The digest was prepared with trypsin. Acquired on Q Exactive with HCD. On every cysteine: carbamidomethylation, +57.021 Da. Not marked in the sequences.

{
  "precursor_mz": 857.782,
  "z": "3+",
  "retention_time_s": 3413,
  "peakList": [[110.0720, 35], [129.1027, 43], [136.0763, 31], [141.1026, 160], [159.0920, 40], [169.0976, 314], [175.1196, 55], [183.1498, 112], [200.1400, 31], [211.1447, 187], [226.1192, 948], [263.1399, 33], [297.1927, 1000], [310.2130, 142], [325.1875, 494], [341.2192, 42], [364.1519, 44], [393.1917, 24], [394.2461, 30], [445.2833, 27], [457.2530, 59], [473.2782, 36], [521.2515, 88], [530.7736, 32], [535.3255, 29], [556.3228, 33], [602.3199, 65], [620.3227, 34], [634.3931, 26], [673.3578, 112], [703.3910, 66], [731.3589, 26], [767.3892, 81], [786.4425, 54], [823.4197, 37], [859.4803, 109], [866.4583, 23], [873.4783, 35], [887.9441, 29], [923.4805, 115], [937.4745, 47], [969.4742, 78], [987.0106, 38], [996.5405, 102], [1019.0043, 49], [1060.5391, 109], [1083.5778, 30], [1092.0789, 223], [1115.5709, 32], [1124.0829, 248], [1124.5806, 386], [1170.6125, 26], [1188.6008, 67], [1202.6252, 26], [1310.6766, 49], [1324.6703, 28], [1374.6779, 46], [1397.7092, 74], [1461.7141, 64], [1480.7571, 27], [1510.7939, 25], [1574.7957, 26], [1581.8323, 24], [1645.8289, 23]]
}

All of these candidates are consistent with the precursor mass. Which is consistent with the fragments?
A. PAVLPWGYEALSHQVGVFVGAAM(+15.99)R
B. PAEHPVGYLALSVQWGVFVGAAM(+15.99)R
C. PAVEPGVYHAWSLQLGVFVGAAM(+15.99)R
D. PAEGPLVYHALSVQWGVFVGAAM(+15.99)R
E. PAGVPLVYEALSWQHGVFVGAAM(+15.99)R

(E)
Matches among the b and y ions: 9 for A, 8 for B, 8 for C, 9 for D and 25 for E.

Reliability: 99%
Labelled peaks:
110.0720,imm(H)
136.0763,imm(Y)
141.1026,a2
159.0920,imm(W)
169.0976,b2
175.1196,y1
183.1498,int PL-28
211.1447,int PL
226.1192,b3
263.1399,int VY
297.1927,a4
310.2130,int VPL
325.1875,b4
364.1519,int YEA
393.1917,y3
457.2530,y5-64
473.2782,int PLVY
521.2515,y5
530.7736,y10(2+)
535.3255,b6
556.3228,y6-64
602.3199,int PLVYE
620.3227,y6
634.3931,b7
673.3578,int PLVYEA
703.3910,y7-64
731.3589,y13(2+)
767.3892,y7
823.4197,y15(2+)
859.4803,y9-64
866.4583,y8
887.9441,y16(2+)
923.4805,y9
937.4745,y17-64(2+)
969.4742,y17(2+)
987.0106,y18-64(2+)
996.5405,y10-64
1019.0043,y18(2+)
1060.5391,y10
1092.0789,y20-64(2+)
1115.5709,y20-17(2+)
1124.0829,y20(2+)
1124.5806,y20(2+) 13C
1188.6008,y11
1310.6766,y12-64
1374.6779,y12
1397.7092,y13-64
1461.7141,y13
1510.7939,y14-64
1574.7957,y14
1581.8323,y15-64
1645.8289,y15